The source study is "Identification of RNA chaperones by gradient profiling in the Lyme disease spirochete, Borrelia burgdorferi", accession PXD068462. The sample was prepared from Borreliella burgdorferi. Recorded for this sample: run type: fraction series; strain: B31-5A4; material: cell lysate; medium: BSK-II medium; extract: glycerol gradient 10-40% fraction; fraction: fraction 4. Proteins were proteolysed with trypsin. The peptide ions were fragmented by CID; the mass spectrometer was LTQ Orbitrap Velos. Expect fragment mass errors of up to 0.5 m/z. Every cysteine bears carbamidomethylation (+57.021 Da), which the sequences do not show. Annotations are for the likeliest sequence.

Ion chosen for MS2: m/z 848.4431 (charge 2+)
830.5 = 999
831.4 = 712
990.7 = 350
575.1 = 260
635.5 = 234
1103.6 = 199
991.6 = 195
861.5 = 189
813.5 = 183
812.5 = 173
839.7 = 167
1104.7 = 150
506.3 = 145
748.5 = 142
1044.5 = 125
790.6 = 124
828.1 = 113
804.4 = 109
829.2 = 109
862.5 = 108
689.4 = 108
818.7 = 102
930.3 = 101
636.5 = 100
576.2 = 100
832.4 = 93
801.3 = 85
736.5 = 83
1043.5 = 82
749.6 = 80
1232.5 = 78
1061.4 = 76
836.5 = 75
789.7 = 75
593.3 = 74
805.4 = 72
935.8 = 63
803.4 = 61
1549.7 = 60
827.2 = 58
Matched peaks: [(506.3, "y4"), (635.5, "y5 +E"), (748.5, "y6 +I"), (861.5, "y7 +L"), (990.7, "y8 +E"), (1103.6, "y9 +I"), (593.3, "b5"), (1061.4, "b9"), (1549.7, "b13"), (575.1, "b5-H2O"), (689.4, "b6-NH3"), (930.3, "b8-H2O"), (1043.5, "b9-H2O"), (1044.5, "b9-NH3"), (839.7, "p-H2O++"), (636.5, "y5 13C"), (749.6, "y6 13C"), (862.5, "y7 13C"), (991.6, "y8 13C"), (1104.7, "y9 13C")]
Top hit: EYGNEIELIEFIVK
Probability correct: 99%
Alternatives: nothing close
Molecular formula: C79H122N16O25
Calculated monoisotopic mass: 1694.8767 Da
Explained intensity: 46%
Bonds covered: 7 of 13
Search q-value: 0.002
Taxon: Borreliella burgdorferi
Residues whose order the peaks leave open: E1-E5, F11-V13